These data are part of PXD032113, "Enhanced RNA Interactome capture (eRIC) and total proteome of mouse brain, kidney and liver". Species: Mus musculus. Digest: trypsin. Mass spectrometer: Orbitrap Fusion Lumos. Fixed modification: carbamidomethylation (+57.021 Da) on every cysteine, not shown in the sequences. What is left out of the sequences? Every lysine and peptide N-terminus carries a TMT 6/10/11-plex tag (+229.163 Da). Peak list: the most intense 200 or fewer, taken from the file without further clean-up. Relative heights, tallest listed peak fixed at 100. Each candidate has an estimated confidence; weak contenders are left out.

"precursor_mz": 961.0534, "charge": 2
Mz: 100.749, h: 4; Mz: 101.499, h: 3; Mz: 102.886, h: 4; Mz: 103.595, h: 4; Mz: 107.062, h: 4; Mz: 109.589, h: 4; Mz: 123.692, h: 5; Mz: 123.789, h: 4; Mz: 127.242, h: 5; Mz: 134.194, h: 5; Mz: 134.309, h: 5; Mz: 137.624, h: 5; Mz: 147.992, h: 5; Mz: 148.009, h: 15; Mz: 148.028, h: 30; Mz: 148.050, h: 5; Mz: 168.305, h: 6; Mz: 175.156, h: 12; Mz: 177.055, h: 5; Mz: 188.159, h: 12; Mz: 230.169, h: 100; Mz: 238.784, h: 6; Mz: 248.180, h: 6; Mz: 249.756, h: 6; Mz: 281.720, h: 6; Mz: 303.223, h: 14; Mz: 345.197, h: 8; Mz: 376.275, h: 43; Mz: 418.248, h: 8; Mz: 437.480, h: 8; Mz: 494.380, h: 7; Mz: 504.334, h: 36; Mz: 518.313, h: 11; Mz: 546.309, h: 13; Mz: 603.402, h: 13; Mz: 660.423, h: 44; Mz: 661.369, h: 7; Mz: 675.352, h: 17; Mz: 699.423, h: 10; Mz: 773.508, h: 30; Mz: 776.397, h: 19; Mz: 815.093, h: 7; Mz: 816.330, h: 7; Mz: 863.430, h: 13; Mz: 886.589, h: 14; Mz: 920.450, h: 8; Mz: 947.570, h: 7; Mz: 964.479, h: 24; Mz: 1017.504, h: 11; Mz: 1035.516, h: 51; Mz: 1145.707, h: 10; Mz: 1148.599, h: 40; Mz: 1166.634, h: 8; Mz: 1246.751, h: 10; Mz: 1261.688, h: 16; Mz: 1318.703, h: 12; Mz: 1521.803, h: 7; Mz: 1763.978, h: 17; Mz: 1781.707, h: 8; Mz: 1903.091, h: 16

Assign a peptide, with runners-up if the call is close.
TSQETSTALLGVQK (confidence 99%)

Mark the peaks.
ion	m/z
y1	376.275
y2	504.334
y3	603.402
y4	660.423
y5	773.508
y6	886.589
y9	1145.707
y10	1246.751
b2	418.248
b3	546.309
b4	675.352
b5	776.397
b6	863.430
b7	964.479
b8	1035.516
b9	1148.599
b10	1261.688
b11	1318.703
b8-18	1017.504
a1	303.223
a3	518.313
whole tag	230.169

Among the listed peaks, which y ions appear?
y1, y2, y3, y4, y5, y6, y9 and y10.

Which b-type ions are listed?
b2, b3, b4, b5, b6, b7, b8, b9, b10 and b11.